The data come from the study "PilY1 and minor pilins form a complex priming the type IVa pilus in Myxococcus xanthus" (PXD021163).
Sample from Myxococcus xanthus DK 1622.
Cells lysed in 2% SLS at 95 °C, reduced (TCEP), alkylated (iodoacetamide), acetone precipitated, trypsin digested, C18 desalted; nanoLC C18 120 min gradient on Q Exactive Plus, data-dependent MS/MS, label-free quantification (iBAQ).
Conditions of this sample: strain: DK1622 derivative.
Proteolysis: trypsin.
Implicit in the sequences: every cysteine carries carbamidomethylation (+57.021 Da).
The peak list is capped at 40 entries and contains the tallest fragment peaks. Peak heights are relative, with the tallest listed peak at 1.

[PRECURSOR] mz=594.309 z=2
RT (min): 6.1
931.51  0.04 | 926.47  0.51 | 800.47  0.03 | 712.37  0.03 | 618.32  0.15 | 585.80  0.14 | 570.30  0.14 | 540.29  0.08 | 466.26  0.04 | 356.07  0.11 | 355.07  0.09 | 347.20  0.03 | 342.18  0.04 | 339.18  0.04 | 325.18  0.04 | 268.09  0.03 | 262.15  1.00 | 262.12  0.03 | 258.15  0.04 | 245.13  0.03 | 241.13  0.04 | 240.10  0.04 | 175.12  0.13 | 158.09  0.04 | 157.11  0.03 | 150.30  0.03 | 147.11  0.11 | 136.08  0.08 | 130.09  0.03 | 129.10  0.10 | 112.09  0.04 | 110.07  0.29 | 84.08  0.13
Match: RAVQDAAVDSR
Match probability: 0.90
Modified residues: none
Theoretical neutral mass: 1186.6054 Da
Bond coverage: 4 of 10
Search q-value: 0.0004
Source protein: FruC protein (MXAN_3113, Q1D7Q7)
Residues: 111-121
Order not shown by the fragments: R1-D5, V8-D9
What each peak is: 112.09 [immonium R-NH3], 157.11 [y1-H2O], 158.09 [y1-NH3], 175.12 [y1], 245.13 [y2-NH3], 262.15 [y2], 570.30 [b5], 585.80 [prec-NH3^2], 618.32 [y6], 712.37 [b7], 926.47 [b9]